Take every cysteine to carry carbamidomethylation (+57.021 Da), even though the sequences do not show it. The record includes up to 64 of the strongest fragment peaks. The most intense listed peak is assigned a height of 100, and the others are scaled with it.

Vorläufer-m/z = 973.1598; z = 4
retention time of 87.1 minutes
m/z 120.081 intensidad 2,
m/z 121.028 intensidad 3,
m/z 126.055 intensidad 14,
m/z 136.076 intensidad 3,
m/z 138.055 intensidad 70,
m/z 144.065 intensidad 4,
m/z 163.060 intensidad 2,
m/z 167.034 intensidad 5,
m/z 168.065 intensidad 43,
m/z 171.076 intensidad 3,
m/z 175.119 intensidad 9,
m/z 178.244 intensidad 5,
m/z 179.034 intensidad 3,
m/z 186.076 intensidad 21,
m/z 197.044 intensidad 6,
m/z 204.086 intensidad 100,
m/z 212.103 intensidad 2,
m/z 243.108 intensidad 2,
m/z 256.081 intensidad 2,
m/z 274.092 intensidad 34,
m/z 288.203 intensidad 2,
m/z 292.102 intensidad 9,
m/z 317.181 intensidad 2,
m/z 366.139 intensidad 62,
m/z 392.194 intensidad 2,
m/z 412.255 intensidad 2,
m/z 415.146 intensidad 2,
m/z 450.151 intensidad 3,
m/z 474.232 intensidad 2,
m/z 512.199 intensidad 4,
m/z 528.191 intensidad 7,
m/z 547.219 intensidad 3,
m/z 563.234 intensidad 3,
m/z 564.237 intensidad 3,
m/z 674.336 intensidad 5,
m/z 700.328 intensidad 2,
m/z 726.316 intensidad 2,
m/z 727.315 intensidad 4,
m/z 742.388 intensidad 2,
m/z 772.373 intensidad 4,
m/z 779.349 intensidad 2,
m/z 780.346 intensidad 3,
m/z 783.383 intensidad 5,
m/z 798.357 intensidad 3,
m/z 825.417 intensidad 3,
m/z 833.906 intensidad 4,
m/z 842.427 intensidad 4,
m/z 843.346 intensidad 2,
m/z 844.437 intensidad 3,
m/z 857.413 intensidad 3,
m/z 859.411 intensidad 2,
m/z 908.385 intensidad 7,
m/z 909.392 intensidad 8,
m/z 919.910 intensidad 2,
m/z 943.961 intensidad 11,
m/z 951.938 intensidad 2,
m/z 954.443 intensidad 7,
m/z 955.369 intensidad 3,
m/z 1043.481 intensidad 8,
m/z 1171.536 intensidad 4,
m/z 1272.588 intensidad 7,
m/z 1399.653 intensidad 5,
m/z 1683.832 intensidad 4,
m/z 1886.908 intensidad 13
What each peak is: y1 (175.119), y2 (288.203), y5 (742.388), y6 (857.413), y8 (1043.481), y9 (1171.536), y10 (1272.588), b4 (412.255), oxonium HexNAc fragment (138.055), oxonium HexNAc fragment (144.065), oxonium HexNAc-2H2O (168.065), oxonium HexNAc-H2O (186.076), oxonium HexNAc (204.086), oxonium NeuAc-H2O (274.092), oxonium NeuAc (292.102), oxonium HexHexNAc (366.139), oxonium Hex2HexNAc (528.191), Y0(2+) (842.427), Y1(2+) (943.961), Y0 (1683.832), Y1 (1886.908), immonium Y (136.076)
Match: LAN[Glycan:HexNAc4Hex5NeuAc2]LTQGEDQYYLR with an M+1 precursor - very likely, 90%
PTMs: an N-glycan of composition HexNAc4Hex5NeuAc2 on N3 | Molecular formula: C158H250N26O86 | Monoisotopic mass: 3887.5988 Da | Explained intensity: 73% | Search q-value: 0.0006 | Protein match: Clusterin (CLU, P10909) | Location: 372-385 | Taxon: Homo sapiens

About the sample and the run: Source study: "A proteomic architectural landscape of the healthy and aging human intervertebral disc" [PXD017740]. The sample analysed here came from Homo sapiens. Pulverised disc tissue extracted with 4M GuHCl, ethanol precipitated, reduced/alkylated, trypsin/LysC digested, high-pH reversed-phase fractionated into 4 fractions; nanoLC C18 50 cm, Orbitrap Fusion Lumos, positive DDA, HCD, label-free MaxQuant LFQ. Recorded for this sample: material: intervertebral disc; extract: 4M guanidine hydrochloride extract, tryptic peptides; fraction: high pH reversed-phase fraction 2. The peptides result from digestion with trypsin. The mass spectrometer used was Orbitrap Fusion Lumos, with HCD as the fragmentation method.